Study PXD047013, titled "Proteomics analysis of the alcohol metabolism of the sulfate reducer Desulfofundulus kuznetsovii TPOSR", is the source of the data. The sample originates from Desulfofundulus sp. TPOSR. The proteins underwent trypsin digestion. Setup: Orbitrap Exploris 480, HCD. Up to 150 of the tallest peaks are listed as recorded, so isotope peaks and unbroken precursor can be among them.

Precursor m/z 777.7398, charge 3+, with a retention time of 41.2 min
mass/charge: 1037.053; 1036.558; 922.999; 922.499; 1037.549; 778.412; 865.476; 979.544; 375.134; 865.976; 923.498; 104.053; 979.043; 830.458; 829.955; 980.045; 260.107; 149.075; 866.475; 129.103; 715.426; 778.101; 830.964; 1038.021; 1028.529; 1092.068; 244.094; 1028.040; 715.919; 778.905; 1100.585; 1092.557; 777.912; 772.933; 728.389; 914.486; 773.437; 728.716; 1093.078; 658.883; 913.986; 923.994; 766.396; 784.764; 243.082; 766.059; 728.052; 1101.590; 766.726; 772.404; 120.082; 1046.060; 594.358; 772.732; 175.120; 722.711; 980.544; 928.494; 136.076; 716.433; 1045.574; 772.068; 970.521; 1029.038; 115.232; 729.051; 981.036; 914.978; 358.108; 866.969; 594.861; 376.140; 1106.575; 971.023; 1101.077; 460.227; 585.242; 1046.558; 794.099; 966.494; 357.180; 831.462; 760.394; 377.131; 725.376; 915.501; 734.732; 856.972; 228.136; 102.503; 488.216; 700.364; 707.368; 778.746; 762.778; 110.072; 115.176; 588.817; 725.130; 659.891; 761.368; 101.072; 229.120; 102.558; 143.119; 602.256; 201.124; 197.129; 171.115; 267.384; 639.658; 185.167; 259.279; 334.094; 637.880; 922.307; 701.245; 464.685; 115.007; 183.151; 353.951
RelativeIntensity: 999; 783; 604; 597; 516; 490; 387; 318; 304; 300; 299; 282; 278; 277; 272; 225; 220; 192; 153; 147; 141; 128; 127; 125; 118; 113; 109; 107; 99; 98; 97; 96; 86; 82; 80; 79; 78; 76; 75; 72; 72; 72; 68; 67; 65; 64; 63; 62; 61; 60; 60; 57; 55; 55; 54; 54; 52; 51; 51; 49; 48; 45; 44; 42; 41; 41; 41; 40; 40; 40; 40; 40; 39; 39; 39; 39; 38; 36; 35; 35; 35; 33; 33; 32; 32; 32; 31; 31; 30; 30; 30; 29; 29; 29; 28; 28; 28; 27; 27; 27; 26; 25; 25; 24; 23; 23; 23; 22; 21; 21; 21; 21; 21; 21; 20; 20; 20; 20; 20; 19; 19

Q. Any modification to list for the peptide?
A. No.

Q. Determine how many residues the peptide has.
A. Its length is 21 residues.

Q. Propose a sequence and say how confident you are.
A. MQDLNANDIEAAIRMIKGTAR, confident, 99%

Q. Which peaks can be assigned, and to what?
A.
mz,ion
1037.053,y19^2+i
1036.558,y19^2
922.999,y17^2+i
922.499,y17^2
1037.549,y19^2+2i
865.476,y16^2
979.544,y18^2+i
375.134,b3
865.976,y16^2+i
923.498,y17^2+2i
104.053,imm(M)
979.043,y18^2
830.458,y15^2+i
829.955,y15^2
980.045,y18^2+2i
260.107,b2
866.475,y16^2+2i
715.426,y13^2
830.964,y15^2+2i
1092.068,y20-NH3^2
244.094,internal QD
1028.040,y19-NH3^2
1100.585,y20^2
772.933,y14^2
914.486,y17-NH3^2+i
773.437,y14^2+i
658.883,y12^2
913.986,y17-NH3^2
923.994,y17^2+3i
243.082,b2-NH3
772.404,parent-NH3^3+i
594.358,y11^2
772.732,parent-NH3^3+2i
175.120,y1
980.544,y18^2+3i
772.068,parent-NH3^3
970.521,y18-NH3^2
358.108,b3-NH3
866.969,y16^2+3i
594.861,y11^2+i
376.140,b3+i
971.023,y18-NH3^2+i
460.227,a4
585.242,b5-NH3
357.180,internal QDL
831.462,y15^2+3i
856.972,y16-NH3^2
228.136,internal LN
488.216,b4
101.072,imm(Q)
229.120,internal DL
602.256,b5
201.124,internal DL-CO